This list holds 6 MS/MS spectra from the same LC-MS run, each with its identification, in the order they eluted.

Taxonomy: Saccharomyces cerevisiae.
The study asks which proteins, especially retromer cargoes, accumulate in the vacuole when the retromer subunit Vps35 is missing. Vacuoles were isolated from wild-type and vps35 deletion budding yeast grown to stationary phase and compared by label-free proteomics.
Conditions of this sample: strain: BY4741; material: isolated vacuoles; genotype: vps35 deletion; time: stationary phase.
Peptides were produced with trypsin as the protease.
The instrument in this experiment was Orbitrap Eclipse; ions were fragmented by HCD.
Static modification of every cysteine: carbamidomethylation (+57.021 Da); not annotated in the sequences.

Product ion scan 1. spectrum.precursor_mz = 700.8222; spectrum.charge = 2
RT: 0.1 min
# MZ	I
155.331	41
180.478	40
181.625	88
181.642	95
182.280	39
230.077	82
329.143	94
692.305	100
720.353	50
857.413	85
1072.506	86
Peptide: NDVNTHNEGSSVK
Posterior probability: 0.90
Elemental formula: C55H89N19O24 | Error: -2.1 ppm | Backbone bonds with an ion: 4 of 12 | Neutral mass: 1399.630 Da
Peaks accounted for:
y7+: 720.353
y8+: 857.413
y10+: 1072.506
b2+: 230.077
b3+: 329.143
p-NH3++: 692.305

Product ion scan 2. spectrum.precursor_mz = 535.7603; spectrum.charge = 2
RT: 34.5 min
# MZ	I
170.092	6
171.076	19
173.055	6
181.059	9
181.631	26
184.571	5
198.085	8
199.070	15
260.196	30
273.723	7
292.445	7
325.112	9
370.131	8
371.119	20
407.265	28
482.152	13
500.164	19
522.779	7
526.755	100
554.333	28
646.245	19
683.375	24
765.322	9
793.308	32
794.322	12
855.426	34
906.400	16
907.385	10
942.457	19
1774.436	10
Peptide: QSGDEFFLK
Posterior probability: 0.99
Elemental formula: C49H71N11O16 | Error: -1.8 ppm | Backbone bonds with an ion: 6 of 8 | Neutral mass: 1069.506 Da
Peaks accounted for:
y2+: 260.196
y3+: 407.265
y4+: 554.333
y5+: 683.375
y7+: 855.426
y8+: 942.457
b2-H2O+: 198.085
b2-NH3+: 199.070
b4-H2O+: 370.131
b4-NH3+: 371.119
b5-NH3+: 500.164
b6-H2O+: 646.245
b7-H2O+: 793.308
b8-H2O+: 906.400
b8-NH3+: 907.385
p-H2O++: 526.755
GD internal: 173.055

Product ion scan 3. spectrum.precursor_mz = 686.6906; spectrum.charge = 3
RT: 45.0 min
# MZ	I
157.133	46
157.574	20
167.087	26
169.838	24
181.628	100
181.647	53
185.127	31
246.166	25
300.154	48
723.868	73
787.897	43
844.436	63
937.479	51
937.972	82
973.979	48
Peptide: ALDALQGEYIDNRPVRLD
Posterior probability: 0.90
Elemental formula: C89H144N26O30 | Error: -2.0 ppm | Backbone bonds with an ion: 5 of 17 | Neutral mass: 2057.050 Da
Peaks accounted for:
y12++: 723.868
y13++: 787.897
y14++: 844.436
y16++: 937.479
b2+: 185.127
b3+: 300.154
a2+: 157.133

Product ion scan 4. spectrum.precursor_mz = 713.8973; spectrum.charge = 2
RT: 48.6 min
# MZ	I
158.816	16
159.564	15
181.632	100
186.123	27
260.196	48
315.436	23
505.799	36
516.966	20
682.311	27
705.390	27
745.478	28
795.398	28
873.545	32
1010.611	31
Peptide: SDLTHQLATTVLK
Posterior probability: 0.90
Elemental formula: C62H107N17O21 | Error: -1.9 ppm | Backbone bonds with an ion: 5 of 12 | Neutral mass: 1425.780 Da
Peaks accounted for:
y2+: 260.196
y7+: 745.478
y8+: 873.545
y9+: 1010.611
y9++: 505.799
b6+: 682.311
b7+: 795.398
p-NH3++: 705.390

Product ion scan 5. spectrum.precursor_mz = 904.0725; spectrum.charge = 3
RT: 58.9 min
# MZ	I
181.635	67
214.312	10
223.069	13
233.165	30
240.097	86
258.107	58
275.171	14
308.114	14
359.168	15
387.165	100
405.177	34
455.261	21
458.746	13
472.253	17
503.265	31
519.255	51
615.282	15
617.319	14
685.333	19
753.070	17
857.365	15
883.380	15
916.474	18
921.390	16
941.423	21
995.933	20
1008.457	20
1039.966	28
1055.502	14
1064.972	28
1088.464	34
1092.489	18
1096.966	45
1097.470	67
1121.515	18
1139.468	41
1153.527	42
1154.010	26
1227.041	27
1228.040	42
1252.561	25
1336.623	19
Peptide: EQFLNAQDIDHFLSMCQNPM(ox)QK
Posterior probability: 0.85
Could also be: anything else 0.15
Elemental formula: C115H176N32O38S3 | Error: -1.1 ppm | Backbone bonds with an ion: 9 of 21 | Neutral mass: 2709.196 Da
Peaks accounted for:
y2+: 275.171
y4+: 519.255
y7+: 921.390
y9+: 1139.468
y10+: 1252.561
y17++: 1039.966
y18++: 1096.966
y19++: 1153.527
y20++: 1227.041
b2+: 258.107
b3+: 405.177
y4-CH4SO+: 455.261
y16-NH3++: 995.933
y18-CH4SO++: 1064.972
y18-NH3++: 1088.464
y19-CH4SO++: 1121.515
b2-H2O+: 240.097
b3-H2O+: 387.165
b5-NH3+: 615.282
b6-H2O+: 685.333
y18++ 13C: 1097.470

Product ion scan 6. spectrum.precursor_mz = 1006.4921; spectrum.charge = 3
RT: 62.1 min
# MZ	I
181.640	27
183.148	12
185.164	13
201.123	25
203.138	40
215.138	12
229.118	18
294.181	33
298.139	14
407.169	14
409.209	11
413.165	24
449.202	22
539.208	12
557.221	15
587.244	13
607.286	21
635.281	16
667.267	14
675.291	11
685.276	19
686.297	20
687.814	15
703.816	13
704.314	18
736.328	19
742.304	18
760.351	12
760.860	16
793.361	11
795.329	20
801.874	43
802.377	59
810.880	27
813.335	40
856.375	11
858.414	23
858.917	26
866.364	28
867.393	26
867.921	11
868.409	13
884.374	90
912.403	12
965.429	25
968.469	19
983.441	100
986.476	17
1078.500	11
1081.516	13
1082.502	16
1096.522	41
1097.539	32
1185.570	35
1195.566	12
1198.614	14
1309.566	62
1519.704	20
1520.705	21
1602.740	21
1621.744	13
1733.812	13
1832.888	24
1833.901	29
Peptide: DIYGWTGDASKDPITIVPAEDGSGAGAAVIA
Posterior probability: 0.90
Elemental formula: C133H205N33O47 | Error: -4.0 ppm | Backbone bonds with an ion: 10 of 30 | Neutral mass: 3016.454 Da
Peaks accounted for:
y2+: 203.138
y14+: 1185.570
b2+: 229.118
b4+: 449.202
b5+: 635.281
b6+: 736.328
b12+: 1309.566
b13++: 703.816
b14+: 1519.704
b14++: 760.351
b15++: 810.880
b17+: 1832.888
b15-H2O+: 1602.740
b15-H2O++: 801.874
b16-H2O++: 858.414
a2+: 201.123
a5+: 607.286
PAE internal: 298.139
YGW internal: 407.169
PAED internal: 413.165
PAEDGS internal: 557.221
b13++ 13C: 704.314
b15-H2O++ 13C: 802.377
b16-H2O++ 13C: 858.917
b14+ 13C: 1520.705
b17+ 13C: 1833.901